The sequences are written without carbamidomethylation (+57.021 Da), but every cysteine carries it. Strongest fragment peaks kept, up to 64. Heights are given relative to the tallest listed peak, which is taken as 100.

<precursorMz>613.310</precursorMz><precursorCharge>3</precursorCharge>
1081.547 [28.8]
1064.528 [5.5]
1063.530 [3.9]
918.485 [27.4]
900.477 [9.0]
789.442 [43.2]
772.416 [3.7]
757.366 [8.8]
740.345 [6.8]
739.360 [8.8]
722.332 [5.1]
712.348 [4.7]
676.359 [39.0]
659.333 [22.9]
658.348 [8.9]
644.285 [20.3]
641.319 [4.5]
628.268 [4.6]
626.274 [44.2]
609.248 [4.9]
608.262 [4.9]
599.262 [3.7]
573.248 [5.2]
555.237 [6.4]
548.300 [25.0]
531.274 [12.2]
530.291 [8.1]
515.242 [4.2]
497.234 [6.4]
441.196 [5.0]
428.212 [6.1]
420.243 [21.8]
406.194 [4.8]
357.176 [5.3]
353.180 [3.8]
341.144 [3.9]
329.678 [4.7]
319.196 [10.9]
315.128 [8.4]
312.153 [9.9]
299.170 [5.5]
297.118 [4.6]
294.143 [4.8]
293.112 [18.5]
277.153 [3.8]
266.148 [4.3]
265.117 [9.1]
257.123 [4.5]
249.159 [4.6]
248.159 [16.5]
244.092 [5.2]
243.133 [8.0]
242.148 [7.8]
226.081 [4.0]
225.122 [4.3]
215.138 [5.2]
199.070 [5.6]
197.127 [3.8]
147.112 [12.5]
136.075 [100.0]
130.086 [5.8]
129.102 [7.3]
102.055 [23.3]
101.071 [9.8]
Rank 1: ESLENALYELQQTATK
Posterior probability: 0.99
Calculated monoisotopic mass: 1836.9105 Da | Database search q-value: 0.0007 | Protein match: Rootletin-like isoform X1 (LOC116290534, A0A6P8HCS5) | Position in protein: 953-968 | Precursor neutral mass: 1836.908 Da
Identified fragments: 101.07 is imm(Q), 102.06 is a1, 129.10 is y1-H2O, 130.09 is y1-NH3, 136.08 is imm(Y), 147.11 is y1, 199.07 is b2-H2O, 215.14 is int(LE-CO), 225.12 is int(LE-H2O), 226.08 is int(EN-H2O), 242.15 is int(LQ), 243.13 is int(LE), 244.09 is int(EN), 248.16 is y2, 249.16 is int(LY-CO), 257.12 is int(QQ), 265.12 is int(YE-CO), 277.15 is int(LY), 293.11 is int(YE), 297.12 is int(ENA-H2O), 299.17 is int(NAL), 312.15 is b3-H2O, 315.13 is int(ENA), 319.20 is y3, 329.68 is y6-H2O^2, 357.18 is int(LEN), 406.19 is int(LYE), 420.24 is y4, 428.21 is int(LENA), 441.20 is b4-H2O, 530.29 is y5-H2O, 531.27 is y5-NH3, 548.30 is y5, 555.24 is b5-H2O, 573.25 is b5, 626.27 is b6-H2O, 644.29 is b6, 658.35 is y6-H2O, 659.33 is y6-NH3, 676.36 is y6, 739.36 is b7-H2O, 740.35 is b7-NH3, 757.37 is b7, 772.42 is y7-NH3, 789.44 is y7, 900.48 is y8-H2O, 918.49 is y8, 1063.53 is y9-H2O, 1064.53 is y9-NH3, 1081.55 is y9

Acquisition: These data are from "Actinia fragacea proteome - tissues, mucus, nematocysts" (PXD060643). This one is from Actinia fragacea. Experimental condition: extract: SDT buffer protein extract, trypsin digest. The protease used was trypsin. How were the spectra acquired? On Q Exactive HF, using HCD.